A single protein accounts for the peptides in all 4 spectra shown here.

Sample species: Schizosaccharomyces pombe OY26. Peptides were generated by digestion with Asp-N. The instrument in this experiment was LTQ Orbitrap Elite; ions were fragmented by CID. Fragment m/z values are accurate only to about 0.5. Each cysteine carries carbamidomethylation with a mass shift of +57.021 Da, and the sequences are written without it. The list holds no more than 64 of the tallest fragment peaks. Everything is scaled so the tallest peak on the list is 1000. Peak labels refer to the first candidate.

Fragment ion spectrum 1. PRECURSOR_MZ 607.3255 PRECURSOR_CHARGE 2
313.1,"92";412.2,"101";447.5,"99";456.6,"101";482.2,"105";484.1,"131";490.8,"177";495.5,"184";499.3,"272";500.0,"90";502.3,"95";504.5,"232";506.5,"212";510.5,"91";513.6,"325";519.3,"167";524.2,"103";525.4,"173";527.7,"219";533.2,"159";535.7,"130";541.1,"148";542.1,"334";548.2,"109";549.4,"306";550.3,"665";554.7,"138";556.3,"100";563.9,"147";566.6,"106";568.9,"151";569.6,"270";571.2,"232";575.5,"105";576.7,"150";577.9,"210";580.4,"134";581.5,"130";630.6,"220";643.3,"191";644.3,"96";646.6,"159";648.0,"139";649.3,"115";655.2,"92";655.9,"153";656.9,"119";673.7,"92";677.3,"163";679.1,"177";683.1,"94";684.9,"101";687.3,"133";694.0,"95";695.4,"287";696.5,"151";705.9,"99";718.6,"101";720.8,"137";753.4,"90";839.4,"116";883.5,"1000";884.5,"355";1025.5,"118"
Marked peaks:
883.5 → y9
506.5 → y10++
550.3 → y11++
556.3 → b5
839.4 → b8
1025.5 → b10
513.6 → b10++
542.1 → b11++
313.1 → b3-H2O
884.5 → y9 isotope
Shortlist: {"DSKPKGPESVGL": "very high, 99%"}

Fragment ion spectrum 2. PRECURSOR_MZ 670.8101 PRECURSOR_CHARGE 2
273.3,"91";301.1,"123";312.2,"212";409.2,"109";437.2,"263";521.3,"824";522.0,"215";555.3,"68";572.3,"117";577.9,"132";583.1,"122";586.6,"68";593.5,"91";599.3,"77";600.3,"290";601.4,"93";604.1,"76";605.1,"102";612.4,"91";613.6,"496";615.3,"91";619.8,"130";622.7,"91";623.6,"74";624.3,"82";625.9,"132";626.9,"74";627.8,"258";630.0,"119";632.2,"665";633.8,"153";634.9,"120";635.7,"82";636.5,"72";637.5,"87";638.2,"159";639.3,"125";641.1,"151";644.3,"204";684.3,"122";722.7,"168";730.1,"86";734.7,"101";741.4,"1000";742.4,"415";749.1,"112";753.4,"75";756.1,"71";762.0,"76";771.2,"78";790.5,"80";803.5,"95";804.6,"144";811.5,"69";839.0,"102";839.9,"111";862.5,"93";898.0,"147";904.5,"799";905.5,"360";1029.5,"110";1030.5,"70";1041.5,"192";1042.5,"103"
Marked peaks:
312.2 → y2
684.3 → y5
741.4 → y6
904.5 → y7
1041.5 → y8
521.3 → y8++
577.9 → y9++
613.6 → y10++
437.2 → b4
600.3 → b5
1029.5 → b9
409.2 → a4
572.3 → a5
601.4 → b5 isotope
742.4 → y6 isotope
905.5 → y7 isotope
1030.5 → b9 isotope
1042.5 → y8 isotope
Shortlist: {"DAIHYGGWEHR": "very high, 99%"}

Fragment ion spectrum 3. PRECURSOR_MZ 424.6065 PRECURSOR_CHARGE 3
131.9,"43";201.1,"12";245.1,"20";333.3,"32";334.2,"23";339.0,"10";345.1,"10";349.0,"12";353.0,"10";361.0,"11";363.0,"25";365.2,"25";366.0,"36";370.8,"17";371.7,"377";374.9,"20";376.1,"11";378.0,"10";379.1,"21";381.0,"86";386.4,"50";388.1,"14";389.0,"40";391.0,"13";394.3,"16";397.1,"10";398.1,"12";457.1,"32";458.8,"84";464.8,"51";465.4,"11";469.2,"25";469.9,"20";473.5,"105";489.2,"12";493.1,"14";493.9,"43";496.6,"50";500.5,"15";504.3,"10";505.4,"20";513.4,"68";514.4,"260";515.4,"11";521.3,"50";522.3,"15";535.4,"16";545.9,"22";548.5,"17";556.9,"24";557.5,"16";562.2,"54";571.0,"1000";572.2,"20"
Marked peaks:
245.1 → y2
464.8 → b8++
514.4 → b9++
571.0 → b10++
381.0 → b10+++
Shortlist: {"DSKSRKLIVIL": "very high, 99%"}

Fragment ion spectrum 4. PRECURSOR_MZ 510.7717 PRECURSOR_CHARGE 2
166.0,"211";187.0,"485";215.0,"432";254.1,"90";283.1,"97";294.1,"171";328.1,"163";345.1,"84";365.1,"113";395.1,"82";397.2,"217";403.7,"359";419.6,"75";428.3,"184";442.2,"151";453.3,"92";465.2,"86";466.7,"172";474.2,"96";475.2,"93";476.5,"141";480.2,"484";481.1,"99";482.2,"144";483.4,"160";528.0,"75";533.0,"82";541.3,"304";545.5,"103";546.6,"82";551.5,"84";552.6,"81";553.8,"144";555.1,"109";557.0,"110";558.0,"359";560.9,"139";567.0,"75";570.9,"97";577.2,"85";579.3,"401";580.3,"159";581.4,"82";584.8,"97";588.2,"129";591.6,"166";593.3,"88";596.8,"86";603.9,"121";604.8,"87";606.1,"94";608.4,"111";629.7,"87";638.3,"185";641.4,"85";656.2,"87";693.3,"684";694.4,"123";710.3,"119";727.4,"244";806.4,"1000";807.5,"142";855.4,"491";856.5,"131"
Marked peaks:
166.0 → y1
294.1 → y2
365.1 → y3
480.2 → y4
579.3 → y5
693.3 → y6
806.4 → y7
403.7 → y7++
453.3 → y8++
215.0 → b2
328.1 → b3
442.2 → b4
541.3 → b5
656.2 → b6
727.4 → b7
855.4 → b8
638.3 → b6-H2O
710.3 → b7-NH3
187.0 → a2
481.1 → y4 isotope
580.3 → y5 isotope
694.4 → y6 isotope
807.5 → y7 isotope
856.5 → b8 isotope
Shortlist: {"DVLNVDAKF": "very high, 99%"}

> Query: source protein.
Glucosidase 2 subunit alpha (gls2, Q9US55).

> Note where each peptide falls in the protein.
DSKPKGPESVGL (225-236), DVLNVDAKF (390-398), DSKSRKLIVIL (439-449), DAIHYGGWEHR (541-551).

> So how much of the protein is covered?
5% of the sequence (43 out of 923 residues).